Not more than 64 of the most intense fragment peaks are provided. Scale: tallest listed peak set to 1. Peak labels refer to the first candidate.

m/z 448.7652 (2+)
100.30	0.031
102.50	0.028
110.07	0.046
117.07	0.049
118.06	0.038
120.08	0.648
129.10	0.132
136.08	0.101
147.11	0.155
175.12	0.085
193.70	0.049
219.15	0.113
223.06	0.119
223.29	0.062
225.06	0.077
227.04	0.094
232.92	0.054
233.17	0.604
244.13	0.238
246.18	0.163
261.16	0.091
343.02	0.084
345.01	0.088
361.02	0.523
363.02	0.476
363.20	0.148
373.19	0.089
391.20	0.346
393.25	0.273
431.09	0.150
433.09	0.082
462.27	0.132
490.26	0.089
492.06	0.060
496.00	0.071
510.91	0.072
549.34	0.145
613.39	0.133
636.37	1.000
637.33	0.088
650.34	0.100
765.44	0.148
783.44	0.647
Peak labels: y6 = 636.37, Imm-F = 120.08, y7 = 783.44, a2 = 233.17, internal FSGV = 391.20, y3 = 393.25, internal SGV = 244.13, y2 = 246.18, y1 = 147.11, y7-18 = 765.44, y5 = 549.34, y1-18 = 129.10, b2 = 261.16
Proposed peptides:
  IFSGVFVK | 0.99
PTMs: none | Monoisotopic mass: 895.5167 Da | Intensity explained: 58% | Backbone bonds with an ion: 6 of 7 | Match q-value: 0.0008 | Residues whose order the peaks leave open: G4-V5

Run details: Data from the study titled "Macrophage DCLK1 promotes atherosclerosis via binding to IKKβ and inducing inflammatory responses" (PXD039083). Sample species: Homo sapiens. Recorded for this sample: strain: HEK293T; material: cell lysate immunoprecipitate; genotype: Flag-DCLK1 overexpression; extract: co-immunoprecipitation. Digestion of the proteins employed trypsin. For these measurements the instrument was Q Exactive Plus and fragmentation was done by HCD.